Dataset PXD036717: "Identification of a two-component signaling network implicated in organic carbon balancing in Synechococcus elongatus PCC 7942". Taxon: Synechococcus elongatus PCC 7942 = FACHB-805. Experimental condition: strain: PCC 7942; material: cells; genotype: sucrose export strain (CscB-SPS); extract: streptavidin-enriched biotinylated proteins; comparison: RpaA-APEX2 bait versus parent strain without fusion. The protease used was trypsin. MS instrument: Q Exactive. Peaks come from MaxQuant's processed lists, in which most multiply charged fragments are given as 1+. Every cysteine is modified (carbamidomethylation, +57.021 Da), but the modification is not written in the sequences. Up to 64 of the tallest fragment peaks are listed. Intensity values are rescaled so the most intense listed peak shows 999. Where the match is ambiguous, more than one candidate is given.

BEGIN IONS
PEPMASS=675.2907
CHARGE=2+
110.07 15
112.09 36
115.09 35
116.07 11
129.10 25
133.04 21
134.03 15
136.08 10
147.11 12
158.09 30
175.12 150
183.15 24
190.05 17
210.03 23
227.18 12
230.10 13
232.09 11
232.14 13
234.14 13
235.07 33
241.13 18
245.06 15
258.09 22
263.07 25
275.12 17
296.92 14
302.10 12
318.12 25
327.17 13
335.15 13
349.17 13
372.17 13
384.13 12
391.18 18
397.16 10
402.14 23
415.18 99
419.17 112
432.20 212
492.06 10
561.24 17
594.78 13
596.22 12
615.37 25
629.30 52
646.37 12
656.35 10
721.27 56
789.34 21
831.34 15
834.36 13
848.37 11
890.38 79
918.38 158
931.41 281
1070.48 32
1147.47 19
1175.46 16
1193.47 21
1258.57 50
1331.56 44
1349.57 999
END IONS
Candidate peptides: unknown
Observed mass: 1348.567 Da